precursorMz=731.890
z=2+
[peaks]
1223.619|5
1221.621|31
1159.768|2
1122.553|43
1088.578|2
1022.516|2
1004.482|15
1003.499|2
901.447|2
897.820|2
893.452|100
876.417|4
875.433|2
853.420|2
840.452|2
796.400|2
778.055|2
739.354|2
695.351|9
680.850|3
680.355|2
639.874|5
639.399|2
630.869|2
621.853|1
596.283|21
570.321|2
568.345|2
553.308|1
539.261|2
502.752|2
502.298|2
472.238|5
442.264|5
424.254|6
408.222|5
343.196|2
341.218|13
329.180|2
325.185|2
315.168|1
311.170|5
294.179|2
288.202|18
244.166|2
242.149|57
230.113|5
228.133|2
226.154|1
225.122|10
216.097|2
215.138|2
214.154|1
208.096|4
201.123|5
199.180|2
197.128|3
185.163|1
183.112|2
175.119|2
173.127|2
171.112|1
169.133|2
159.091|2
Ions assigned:
893.452 → y8
242.149 → b2
1122.553 → y10
1221.621 → y11
596.283 → y5
1004.482 → y9-17
341.218 → b3
225.122 → b2-17
695.351 → y6
424.254 → b4-18
311.170 → int. QVT-18
442.264 → b4
230.113 → int. TQ
408.222 → y3
201.123 → int. VT
876.417 → y8-17
228.133 → int. QV
1003.499 → y9-18
183.112 → int. VT-18
875.433 → y8-18
173.127 → int. VT-28
796.400 → y7
294.179 → y2
570.321 → b5
329.180 → int. QVT
539.261 → y4
214.154 → a2
Candidate: LQVTQPTVGMNFK (very high, 99%)
Bond coverage: 10 of 12
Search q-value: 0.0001
Taxon: Homo sapiens
Cleavage: one end was not made by the enzyme

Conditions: The origin of the sample is Homo sapiens. Sample conditions: strain: LS174T; material: colon epithelial cell line. The protease here was trypsin. The data come from Q Exactive. Multiply charged fragments may be listed at their singly charged m/z, since the data were charge-deconvoluted.